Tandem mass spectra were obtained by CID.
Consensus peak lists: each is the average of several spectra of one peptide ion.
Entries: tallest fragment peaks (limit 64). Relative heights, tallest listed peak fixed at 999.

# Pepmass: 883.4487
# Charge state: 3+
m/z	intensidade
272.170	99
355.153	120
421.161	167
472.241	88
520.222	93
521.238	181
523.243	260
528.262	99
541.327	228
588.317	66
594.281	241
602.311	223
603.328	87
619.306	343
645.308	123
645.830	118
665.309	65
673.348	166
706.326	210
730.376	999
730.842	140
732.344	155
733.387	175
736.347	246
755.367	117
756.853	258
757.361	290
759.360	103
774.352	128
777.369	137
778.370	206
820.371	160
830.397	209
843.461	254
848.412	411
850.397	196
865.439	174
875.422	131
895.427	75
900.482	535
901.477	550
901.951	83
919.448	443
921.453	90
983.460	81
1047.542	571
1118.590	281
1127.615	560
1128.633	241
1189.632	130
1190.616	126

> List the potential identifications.
VAFSDVSAAAPAAEATAAFGLGATTGAPR, 99%

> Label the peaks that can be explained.
y2 272.170 | y6 602.311 | y7 673.348 | y8 730.376 | y9 843.461 | y10 900.482 | y11 1047.542 | y12 1118.590 | y13 1189.632 | y14++ 645.830 | y19++ 865.439 | b5 520.222 | b6 619.306 | b7 706.326 | b8 777.369 | b9 848.412 | b10 919.448 | b8-H2O 759.360 | b9-H2O 830.397 | int(AFSD) 421.161 | y10 13C 901.477 | y13 13C 1190.616

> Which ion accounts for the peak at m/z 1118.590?
Assignment for m/z 1118.590: y12, i.e. the last 12 residues (AFGLGATTGAPR), charge 1+.

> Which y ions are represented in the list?
y2, y6, y7, y8, y9, y10, y11, y12, y13, y14 and y19.